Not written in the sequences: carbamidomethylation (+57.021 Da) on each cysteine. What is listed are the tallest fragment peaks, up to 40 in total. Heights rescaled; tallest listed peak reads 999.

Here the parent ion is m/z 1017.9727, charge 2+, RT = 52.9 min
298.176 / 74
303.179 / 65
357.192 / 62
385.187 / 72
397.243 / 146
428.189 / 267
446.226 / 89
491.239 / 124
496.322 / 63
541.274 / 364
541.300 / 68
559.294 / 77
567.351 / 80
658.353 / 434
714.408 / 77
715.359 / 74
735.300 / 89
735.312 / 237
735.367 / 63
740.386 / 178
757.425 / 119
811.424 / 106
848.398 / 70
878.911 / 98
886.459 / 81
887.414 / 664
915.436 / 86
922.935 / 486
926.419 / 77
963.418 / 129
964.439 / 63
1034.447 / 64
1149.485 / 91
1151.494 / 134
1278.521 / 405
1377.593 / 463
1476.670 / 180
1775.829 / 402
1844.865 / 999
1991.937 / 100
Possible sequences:
#1 (carb)-FAPSLVVEDADIDEGMQR 0.85
Calculated mass: 2033.9364 Da
Precursor mass error: -2.7 ppm
Share of listed intensity explained: 75%
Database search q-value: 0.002
Organism: Escherichia coli
Fragment assignments: internal-PSL (298.18), y2+ (303.18), internal-PSLV (397.24), b4-H2O+ (428.19), y4+ (491.24), b5-H2O+ (541.27), b5+ (559.29), b6+ (658.35), y6+ (735.31), b7+ (757.43), y7+ (848.40), y16-NH3++ (878.91), b8+ (886.46), y16++ (887.41), y17++ (922.94), y8+ (963.42), y9+ (1034.45), y10+ (1149.49), y11+ (1278.52), y12+ (1377.59), y13+ (1476.67), y17+ (1844.87)

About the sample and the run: The study's record names Saccharomyces cerevisiae and Escherichia coli str. K-12 substr. W3110. The sample: extract: newly synthesised protein eluate (amino acid-blocked streptavidin beads). Protease for the digest: trypsin. The spectra were recorded on Bruker Daltonics timsTOF series.